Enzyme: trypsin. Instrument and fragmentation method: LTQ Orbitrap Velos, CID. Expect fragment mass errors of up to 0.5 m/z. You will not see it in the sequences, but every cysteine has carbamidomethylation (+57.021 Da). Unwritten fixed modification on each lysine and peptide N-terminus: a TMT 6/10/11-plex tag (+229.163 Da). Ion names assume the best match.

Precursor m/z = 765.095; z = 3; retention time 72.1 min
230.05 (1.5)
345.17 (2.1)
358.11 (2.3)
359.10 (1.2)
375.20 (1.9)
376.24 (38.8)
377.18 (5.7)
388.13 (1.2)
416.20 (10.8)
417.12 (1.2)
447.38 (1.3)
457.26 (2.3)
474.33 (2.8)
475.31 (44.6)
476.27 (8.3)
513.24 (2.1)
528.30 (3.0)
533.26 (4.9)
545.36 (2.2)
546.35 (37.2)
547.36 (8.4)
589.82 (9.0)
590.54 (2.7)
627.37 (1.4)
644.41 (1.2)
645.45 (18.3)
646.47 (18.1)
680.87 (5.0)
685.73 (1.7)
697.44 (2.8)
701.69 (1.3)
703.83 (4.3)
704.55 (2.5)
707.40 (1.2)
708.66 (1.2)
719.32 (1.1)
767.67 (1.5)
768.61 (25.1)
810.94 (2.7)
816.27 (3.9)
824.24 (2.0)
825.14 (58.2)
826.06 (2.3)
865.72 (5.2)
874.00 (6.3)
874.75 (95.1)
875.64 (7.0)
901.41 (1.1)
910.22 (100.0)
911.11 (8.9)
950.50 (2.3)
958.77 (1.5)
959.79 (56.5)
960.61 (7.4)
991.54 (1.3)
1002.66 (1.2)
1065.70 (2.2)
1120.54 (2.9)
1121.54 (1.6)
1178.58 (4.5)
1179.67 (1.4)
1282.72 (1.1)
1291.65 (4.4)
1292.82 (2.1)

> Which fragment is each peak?
y1 376.24 | y2 475.31 | y3 546.35 | y4 645.45 | b1 345.17 | b2 416.20 | b3 513.24 | b5 707.40 | b7 950.50 | b8(2+) 533.26 | b9 1178.58 | b9(2+) 589.82 | b10 1291.65 | b11(2+) 703.83 | b12(2+) 768.61 | b13(2+) 825.14 | b14(2+) 874.75 | b15(2+) 910.22 | b16(2+) 959.79 | y2-18 457.26 | y3-18 528.30 | y1 isotope 377.18 | b2 isotope 417.12 | y2 isotope 476.27 | y3 isotope 547.36 | b9 isotope 1179.67 | b10 isotope 1292.82

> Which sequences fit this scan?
{"DAPPPDQDLLDELVAVK": "high, 99%"}

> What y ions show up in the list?
y1, y2, y3 and y4.

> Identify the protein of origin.
Uncharacterized protein (PECAL_5P24450, A0A8J2T168), residues 1160 to 1176 (shared; other genes: 1).

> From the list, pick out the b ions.
b1, b2, b3, b5, b7, b8, b9, b10, b11, b12, b13, b14, b15 and b16.

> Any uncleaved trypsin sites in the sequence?
No, none.